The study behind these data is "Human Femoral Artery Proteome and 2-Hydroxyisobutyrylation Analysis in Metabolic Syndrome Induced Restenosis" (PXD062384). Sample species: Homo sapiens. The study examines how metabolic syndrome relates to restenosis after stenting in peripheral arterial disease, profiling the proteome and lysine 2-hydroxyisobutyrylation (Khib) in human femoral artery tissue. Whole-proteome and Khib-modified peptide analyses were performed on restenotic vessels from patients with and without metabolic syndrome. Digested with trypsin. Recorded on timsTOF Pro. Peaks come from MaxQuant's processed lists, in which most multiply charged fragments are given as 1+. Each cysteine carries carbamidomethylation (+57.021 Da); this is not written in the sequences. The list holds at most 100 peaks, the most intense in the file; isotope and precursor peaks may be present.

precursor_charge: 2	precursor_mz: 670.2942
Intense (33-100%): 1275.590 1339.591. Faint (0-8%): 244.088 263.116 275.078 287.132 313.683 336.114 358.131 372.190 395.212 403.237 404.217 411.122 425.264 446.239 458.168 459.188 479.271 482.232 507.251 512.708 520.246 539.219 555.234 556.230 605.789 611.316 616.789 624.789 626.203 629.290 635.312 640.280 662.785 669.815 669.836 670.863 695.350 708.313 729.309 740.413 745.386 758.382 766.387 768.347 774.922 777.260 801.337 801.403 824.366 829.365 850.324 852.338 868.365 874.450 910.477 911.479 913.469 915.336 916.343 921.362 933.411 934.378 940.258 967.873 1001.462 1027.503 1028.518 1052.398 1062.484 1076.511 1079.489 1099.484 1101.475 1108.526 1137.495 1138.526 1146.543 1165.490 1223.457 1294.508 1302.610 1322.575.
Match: no reliable match
Measured neutral mass: 1338.574 Da